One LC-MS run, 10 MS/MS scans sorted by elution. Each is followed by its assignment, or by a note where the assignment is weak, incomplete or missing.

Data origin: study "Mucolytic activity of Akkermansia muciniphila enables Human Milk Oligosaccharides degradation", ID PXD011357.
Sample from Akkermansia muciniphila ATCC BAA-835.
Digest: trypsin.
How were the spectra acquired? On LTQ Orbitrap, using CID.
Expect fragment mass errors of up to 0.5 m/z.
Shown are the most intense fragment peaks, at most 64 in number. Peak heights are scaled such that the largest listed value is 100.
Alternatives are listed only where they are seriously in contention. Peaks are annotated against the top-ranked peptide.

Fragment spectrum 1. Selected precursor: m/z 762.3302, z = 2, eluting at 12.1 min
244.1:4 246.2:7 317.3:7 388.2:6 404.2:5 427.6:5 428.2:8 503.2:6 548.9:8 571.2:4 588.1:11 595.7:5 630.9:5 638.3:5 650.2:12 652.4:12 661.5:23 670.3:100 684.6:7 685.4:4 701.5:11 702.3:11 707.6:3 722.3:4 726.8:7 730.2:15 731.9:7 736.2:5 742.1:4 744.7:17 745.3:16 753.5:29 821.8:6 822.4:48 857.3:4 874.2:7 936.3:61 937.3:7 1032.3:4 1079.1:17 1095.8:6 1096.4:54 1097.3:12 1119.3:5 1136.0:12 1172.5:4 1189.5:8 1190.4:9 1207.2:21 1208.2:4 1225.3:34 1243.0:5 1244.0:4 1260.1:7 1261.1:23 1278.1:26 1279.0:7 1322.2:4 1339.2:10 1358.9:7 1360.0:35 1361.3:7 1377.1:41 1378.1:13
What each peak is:
246.2 → y2 +VK
388.2 → y4 +AA
503.2 → y5 +D
650.2 → y6 +M[Oxidation]
822.4 → y8 +GD
936.3 → y9 +N
1096.4 → y10 +C[Carbamidomethyl]
548.9 → y10^2
1225.3 → y11 +E
1339.2 → y12 +N
670.3 → y12^2
726.8 → y13^2 +L
428.2 → b4
588.1 → b5 +C[Carbamidomethyl]
702.3 → b6 +N
874.2 → b8 +GD
1136.0 → b10 +M[Oxidation]D
1207.2 → b11 +A
571.2 → b5-NH3
742.1 → b7-NH3
857.3 → b8-NH3
1119.3 → b10-NH3
1190.4 → b11-NH3
753.5 → parent-H2O^2
937.3 → y9 isotope
1097.3 → y10 isotope
1208.2 → b11 isotope
Rank 1: ALNEC[Carbamidomethyl]NGDM[Oxidation]DAAVK (prob. 0.99)
Modifications: carbamidomethylation on C5 and oxidation on M9 | Elemental formula: C59H98N18O25S2 | Order not shown by the fragments: G7-D8, V13-K14

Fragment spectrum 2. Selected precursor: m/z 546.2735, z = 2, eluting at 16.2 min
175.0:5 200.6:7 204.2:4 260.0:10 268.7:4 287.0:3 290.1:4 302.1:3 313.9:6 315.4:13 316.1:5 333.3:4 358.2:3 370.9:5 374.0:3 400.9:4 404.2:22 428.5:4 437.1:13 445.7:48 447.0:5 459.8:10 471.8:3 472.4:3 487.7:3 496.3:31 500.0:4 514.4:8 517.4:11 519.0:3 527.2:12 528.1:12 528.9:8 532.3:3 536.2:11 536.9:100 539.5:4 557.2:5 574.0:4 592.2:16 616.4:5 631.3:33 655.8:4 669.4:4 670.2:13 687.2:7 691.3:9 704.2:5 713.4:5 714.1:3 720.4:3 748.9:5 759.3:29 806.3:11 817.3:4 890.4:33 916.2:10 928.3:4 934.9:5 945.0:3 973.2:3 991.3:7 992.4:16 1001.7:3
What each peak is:
260.0 → y2 +LK
374.0 → y3 +N
592.2 → y5 +M[Oxidation]A
691.3 → y6 +V
806.3 → y7 +D
992.4 → y9 +GE
928.3 → b9-NH3
536.9 → parent-H2O^2
Rank 1: VGEDVM[Oxidation]ANLK (prob. 0.95)
Modifications: oxidation on M6 | Elemental formula: C45H78N12O17S | Order not shown by the fragments: G2-E3, M6-A7, L9-K10

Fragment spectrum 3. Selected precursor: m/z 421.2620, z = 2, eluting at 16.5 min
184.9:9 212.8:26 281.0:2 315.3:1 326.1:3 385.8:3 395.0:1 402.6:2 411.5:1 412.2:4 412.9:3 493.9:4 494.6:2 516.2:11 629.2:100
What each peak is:
516.2 → y5
629.2 → y6 +I
212.8 → b2 +LV
326.1 → b3 +I
184.9 → a2
Rank 1: LVISPQGK (prob. 0.90)
Modifications: none | Elemental formula: C38H68N10O11 | Order not shown by the fragments: L1-V2, S4-K8

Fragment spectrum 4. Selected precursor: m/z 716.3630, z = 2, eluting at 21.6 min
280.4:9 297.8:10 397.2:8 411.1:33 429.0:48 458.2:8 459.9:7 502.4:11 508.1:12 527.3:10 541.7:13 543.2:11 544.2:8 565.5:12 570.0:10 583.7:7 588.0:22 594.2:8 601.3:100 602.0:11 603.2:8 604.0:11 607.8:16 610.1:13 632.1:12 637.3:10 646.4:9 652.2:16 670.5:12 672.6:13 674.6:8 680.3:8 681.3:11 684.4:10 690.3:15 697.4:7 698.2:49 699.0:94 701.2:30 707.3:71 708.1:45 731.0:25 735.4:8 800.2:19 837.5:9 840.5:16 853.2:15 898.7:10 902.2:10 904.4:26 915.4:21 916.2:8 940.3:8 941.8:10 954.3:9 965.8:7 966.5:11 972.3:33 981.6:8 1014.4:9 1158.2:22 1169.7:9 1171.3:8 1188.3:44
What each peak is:
632.1 → y6
731.0 → y7 +V
915.4 → y9 +AI
458.2 → y9^2
972.3 → y10 +G
1158.2 → y12 +GE
588.0 → b6
701.2 → b7 +I
800.2 → b8 +V
1188.3 → b12
570.0 → b6-H2O
1171.3 → b12-NH3
954.3 → b10-H2O or y10-H2O
707.3 → parent-H2O^2
Rank 1: LC[Carbamidomethyl]GEGAIVTATDPK (prob. 0.99)
Modifications: carbamidomethylation on C2 | Elemental formula: C60H102N16O22S | Order not shown by the fragments: L1-C2, G3-E4, T9-D12, P13-K14

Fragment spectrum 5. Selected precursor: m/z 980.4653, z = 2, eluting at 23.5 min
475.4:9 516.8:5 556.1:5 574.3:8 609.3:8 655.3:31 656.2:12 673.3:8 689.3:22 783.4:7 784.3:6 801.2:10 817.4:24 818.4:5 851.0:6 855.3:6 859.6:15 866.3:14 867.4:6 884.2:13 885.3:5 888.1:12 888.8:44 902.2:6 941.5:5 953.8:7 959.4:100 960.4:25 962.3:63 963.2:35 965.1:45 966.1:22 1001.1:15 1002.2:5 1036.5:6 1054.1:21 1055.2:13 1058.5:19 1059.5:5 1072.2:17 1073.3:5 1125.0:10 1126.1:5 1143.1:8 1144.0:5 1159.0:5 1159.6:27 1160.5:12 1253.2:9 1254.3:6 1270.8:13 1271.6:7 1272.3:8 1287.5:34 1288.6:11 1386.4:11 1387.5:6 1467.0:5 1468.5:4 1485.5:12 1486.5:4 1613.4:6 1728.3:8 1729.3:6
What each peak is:
475.4 → y4
689.3 → y6 +DV
817.4 → y7 +Q
888.1 → y8 +A
959.4 → y9 +A
1058.5 → y10 +V
1159.6 → y11 +T
1287.5 → y12 +Q
859.6 → y16^2
673.3 → b6
801.2 → b7 +Q
902.2 → b8 +T
1072.2 → b10 +VA
1271.6 → b12 +AQ
1485.5 → b14 +DV
941.5 → y9-H2O
655.3 → b6-H2O
783.4 → b7-H2O
884.2 → b8-H2O
1468.5 → b14-NH3
1386.4 → b13 or y13
818.4 → y7 isotope
960.4 → y9 isotope
1059.5 → y10 isotope
1073.3 → b10 isotope
1160.5 → y11 isotope
1288.6 → y12 isotope
1486.5 → b14 isotope
Rank 1: ELGC[Carbamidomethyl]NVQTVAAQDVQDGR (prob. 0.99)
Modifications: carbamidomethylation on C4 | Elemental formula: C78H130N26O31S | Order not shown by the fragments: E1-L2, G3-V6, D13-V14, Q15-R18

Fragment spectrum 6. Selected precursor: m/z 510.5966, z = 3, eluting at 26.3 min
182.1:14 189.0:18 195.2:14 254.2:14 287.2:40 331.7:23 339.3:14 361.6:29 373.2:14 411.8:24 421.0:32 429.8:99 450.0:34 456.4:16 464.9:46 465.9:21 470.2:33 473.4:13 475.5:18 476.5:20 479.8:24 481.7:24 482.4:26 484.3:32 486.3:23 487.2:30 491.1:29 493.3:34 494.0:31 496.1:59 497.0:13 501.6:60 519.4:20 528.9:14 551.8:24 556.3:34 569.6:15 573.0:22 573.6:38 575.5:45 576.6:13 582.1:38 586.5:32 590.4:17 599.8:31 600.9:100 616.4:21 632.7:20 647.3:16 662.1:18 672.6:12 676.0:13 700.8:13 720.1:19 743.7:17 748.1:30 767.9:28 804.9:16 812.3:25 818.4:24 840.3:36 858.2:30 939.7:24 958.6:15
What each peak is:
361.6 → y3 +GER
476.5 → y4 +D
573.6 → y5 +P
672.6 → y6 +V
632.7 → y11^2
743.7 → b6
429.8 → b7^2 +D
Rank 1: EHIHILDVPDGER (prob. 0.70); or EHIHLLDVPDGER (prob. 0.30)
Leucine and isoleucine cannot be told apart here.

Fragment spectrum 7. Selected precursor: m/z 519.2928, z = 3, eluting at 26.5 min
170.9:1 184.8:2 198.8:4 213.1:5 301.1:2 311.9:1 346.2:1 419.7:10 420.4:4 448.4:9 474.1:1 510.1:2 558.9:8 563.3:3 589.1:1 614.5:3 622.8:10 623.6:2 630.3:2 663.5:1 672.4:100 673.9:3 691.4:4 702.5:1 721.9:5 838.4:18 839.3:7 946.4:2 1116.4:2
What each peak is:
630.3 → y6
946.4 → y10
558.9 → y12^2 +GI
622.8 → y13^2 +Q
672.4 → y14^2 +V
448.4 → y14^3
721.9 → y15^2 +V
213.1 → b2 +LV
838.4 → b9-NH3
419.7 → b9-H2O^2 or b9-NH3^2
839.3 → b9-NH3 isotope
Rank 1: LVVQGITGSAGAFHAK (prob. 0.90)
Modifications: none | Elemental formula: C70H114N20O20 | Order not shown by the fragments: G5-I6, T7-A10, G11-K16

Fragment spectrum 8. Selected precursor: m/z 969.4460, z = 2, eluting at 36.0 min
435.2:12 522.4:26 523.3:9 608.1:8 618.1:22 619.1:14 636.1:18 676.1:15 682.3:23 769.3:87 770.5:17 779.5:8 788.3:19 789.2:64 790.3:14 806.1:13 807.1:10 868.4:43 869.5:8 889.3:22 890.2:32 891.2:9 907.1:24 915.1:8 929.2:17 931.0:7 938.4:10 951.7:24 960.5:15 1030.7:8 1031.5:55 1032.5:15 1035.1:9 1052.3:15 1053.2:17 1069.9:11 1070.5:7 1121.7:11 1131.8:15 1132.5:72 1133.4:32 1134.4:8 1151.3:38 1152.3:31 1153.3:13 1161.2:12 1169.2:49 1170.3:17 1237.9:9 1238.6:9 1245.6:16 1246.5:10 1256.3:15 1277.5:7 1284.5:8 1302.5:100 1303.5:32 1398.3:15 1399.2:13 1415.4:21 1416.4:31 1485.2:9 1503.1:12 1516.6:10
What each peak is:
435.2 → y3 +PYR
522.4 → y4 +S
682.3 → y5 +C[Carbamidomethyl]
769.3 → y6 +S
868.4 → y7 +V
1031.5 → y8 +Y
1132.5 → y9 +T
1245.6 → y10 +L
1302.5 → y11 +G
1415.4 → y12 +L
1516.6 → y13 +T
636.1 → b5
806.1 → b7 +GL
1070.5 → b9 +TY
1256.3 → b11 +VS
1416.4 → b12 +C[Carbamidomethyl]
1284.5 → y11-H2O
618.1 → b5-H2O
676.1 → b6-NH3
788.3 → b7-H2O
789.2 → b7-NH3
889.3 → b8-H2O
1052.3 → b9-H2O
1238.6 → b11-H2O
608.1 → a5
960.5 → parent-H2O^2
523.3 → y4 isotope
790.3 → b7-NH3 isotope
869.5 → y7 isotope
1032.5 → y8 isotope
1133.4 → y9 isotope
1246.5 → y10 isotope
1303.5 → y11 isotope
Rank 1: FC[Carbamidomethyl]NTLGLTYVSC[Carbamidomethyl]SPYR (prob. 0.99)
Modifications: carbamidomethylation on C2 and carbamidomethylation on C12 | Elemental formula: C85H128N22O26S2 | Order not shown by the fragments: F1-N3, P14-R16

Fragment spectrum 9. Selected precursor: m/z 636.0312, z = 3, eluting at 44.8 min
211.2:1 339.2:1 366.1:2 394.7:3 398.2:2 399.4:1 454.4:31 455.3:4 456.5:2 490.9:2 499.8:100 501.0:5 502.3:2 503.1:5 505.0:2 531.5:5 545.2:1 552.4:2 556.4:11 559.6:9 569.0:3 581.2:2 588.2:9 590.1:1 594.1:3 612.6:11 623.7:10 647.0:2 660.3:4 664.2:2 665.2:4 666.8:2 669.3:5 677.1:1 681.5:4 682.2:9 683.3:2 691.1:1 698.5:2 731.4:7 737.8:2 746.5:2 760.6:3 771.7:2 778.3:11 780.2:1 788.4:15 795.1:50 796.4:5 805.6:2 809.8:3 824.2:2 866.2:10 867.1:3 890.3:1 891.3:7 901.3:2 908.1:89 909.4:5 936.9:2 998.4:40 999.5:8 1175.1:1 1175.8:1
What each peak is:
660.3 → y5
731.4 → y6 +A
788.4 → y7 +G
394.7 → y7^2
998.4 → y9 +PI
499.8 → y9^2
556.4 → y10^2 +I
612.6 → y11^2 +L
669.3 → y12^2 +I
682.2 → b8
454.4 → b10^2 +LI
559.6 → b12^2 +PI
588.2 → b13^2 +G
623.7 → b14^2 +A
866.2 → b18^2
664.2 → b8-H2O
683.3 → b8 isotope
999.5 → y9 isotope
Rank 1: LGANAAAILIPIGAEDQLR (prob. 0.99)
Modifications: none | Elemental formula: C84H144N24O26 | Order not shown by the fragments: L1-A7, P11-I12, E15-L18

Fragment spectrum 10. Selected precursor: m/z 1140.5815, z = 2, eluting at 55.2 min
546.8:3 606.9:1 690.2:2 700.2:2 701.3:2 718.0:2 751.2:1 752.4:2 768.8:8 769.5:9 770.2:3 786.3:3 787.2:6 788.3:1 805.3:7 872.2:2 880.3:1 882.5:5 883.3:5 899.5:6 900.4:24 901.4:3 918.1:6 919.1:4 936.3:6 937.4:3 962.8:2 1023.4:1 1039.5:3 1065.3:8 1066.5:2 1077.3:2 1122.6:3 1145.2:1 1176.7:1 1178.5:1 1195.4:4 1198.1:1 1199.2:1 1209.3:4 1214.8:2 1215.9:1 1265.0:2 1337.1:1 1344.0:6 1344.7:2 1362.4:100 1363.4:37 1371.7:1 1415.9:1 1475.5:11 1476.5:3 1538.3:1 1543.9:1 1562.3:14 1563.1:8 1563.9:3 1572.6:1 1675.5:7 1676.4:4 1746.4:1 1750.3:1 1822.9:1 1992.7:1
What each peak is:
936.3 → y9
1065.3 → y10 +E
1362.4 → y13 +PSL
1475.5 → y14 +L
1562.3 → y15 +S
1675.5 → y16 +L
718.0 → b6
805.3 → b7 +S
1344.7 → b12
787.2 → b7-H2O
900.4 → b8-H2O
937.4 → y9 isotope
1066.5 → y10 isotope
1363.4 → y13 isotope
1476.5 → y14 isotope
1563.1 → y15 isotope
1676.4 → y16 isotope
Rank 1: NLETFLSLPSLEGDAFEQAAK (prob. 0.90)
Modifications: none | Elemental formula: C102H158N24O35 | Order not shown by the fragments: N1-F5, P9-L11, G13-K21